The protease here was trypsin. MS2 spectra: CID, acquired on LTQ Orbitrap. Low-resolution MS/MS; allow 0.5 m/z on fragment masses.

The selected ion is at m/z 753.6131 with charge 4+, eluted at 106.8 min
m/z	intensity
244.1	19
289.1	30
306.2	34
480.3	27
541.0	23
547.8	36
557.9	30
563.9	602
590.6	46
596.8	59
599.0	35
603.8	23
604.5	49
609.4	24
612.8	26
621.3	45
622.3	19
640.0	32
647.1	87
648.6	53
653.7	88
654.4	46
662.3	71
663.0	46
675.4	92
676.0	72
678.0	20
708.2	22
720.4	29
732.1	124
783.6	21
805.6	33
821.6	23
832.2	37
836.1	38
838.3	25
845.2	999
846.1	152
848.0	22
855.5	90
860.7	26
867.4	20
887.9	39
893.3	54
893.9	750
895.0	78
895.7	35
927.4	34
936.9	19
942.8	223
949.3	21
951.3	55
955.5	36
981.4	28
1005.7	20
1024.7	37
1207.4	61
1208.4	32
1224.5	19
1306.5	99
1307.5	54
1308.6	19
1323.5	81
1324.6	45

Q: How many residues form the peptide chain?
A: Peptide length = 25 residues.

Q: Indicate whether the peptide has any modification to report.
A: Modifications to report: none.

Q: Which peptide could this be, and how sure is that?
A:
- WFDTNYHFIVPELGPDVNFVYSSHK (99%)

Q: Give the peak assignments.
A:
y(5)	621.3
y(6) +V	720.4
y(7) +F	867.4
y(8) +N	981.4
y(12)²⁺	675.4
y(13)²⁺ +L	732.1
y(15)²⁺ +PE	845.2
y(15)³⁺	563.9
y(18)²⁺ +FIV	1024.7
y(22)³⁺	855.5
b(9)	1224.5
b(9)²⁺	612.8
b(10) +V	1323.5
b(10)²⁺	662.3
b(14)²⁺	860.7
b(10)-NH3	1306.5
a(2)	306.2
y(11)²⁺ or b(5)-NH3	647.1
y(24)³⁺ or y(17)-NH3²⁺	942.8
y(5) M+1	622.3
b(10)-NH3 M+1	1307.5
b(10) M+1	1324.6

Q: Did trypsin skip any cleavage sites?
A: Zero.

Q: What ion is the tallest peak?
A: The peak at m/z 845.2 belongs to y(15)²⁺, i.e. the last 15 residues (PELGPDVNFVYSSHK), charge 2+.

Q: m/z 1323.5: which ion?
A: m/z: 1323.5 | Ion: b(10) | Description: the first 10 residues (WFDTNYHFIV), charge 1+